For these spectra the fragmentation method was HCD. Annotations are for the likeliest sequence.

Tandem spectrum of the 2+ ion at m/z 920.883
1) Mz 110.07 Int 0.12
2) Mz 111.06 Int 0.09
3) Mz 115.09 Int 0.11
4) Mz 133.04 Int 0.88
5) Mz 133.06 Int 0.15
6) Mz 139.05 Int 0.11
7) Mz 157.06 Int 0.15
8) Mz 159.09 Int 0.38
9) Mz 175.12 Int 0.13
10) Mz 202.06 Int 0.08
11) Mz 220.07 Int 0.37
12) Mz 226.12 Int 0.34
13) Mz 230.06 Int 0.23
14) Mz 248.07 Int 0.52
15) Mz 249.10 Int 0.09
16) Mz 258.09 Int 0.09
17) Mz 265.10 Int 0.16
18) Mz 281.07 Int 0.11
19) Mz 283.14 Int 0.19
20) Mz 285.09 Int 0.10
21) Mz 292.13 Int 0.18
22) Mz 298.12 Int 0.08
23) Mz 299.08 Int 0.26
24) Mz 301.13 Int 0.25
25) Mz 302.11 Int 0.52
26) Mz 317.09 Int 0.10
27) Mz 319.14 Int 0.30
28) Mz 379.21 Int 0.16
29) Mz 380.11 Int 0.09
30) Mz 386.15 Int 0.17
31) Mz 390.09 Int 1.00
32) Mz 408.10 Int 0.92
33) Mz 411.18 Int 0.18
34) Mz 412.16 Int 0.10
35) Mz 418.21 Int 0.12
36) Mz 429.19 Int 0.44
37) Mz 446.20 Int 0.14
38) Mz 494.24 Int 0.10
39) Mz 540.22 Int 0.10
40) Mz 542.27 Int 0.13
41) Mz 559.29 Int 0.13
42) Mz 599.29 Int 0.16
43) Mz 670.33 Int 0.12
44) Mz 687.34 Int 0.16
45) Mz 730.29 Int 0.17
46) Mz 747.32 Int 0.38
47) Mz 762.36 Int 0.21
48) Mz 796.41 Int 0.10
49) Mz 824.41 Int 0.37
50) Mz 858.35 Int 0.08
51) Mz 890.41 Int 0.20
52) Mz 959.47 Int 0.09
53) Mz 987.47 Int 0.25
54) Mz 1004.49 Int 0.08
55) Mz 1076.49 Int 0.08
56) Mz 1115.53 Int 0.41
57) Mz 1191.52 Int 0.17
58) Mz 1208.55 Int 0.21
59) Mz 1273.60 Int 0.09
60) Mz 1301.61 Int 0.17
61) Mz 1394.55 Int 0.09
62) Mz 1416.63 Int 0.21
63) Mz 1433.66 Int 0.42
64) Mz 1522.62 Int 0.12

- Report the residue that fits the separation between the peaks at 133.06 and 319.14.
  Between the peaks lies a gap of 186.08, matching tryptophan (W), for which the residue mass is 186.08.

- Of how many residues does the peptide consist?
  Length: 14 residues.

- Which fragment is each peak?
  y1+ +N at 133.06; y2+ +W at 319.14; y5+ +HYQ at 747.32; y9+ at 1208.55; y11+ +PQ at 1433.66; b2+ +C[+57.0215]S at 248.07; b3+ +C[+57.0215] at 408.10; b11+ at 1394.55; b12+ +Q at 1522.62; y2-H2O+ at 301.13; y2-NH3+ at 302.11; y3-H2O+ at 429.19; y5-NH3+ at 730.29; y6-NH3+ at 858.35; y9-NH3+ at 1191.52; y11-NH3+ at 1416.63; b2-H2O+ at 230.06; b3-H2O+ at 390.09; a1+ at 133.04; a2+ at 220.07; a3+ at 380.11; int PQ at 226.12; int C[+57.0215]P at 258.09; int PQG at 283.14; int YQ at 292.13; int LQH at 379.21; int C[+57.0215]PQ at 386.15; int PQGY at 446.20; int YLQH at 542.27; int PQGYL at 559.29; int PQGYLQ at 687.34; imm. H at 110.07; imm. W at 159.09

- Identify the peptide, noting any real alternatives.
  C[+57.0215]SC[+57.0215]PQGYLQHYQWN
Confidence: near certain, 99%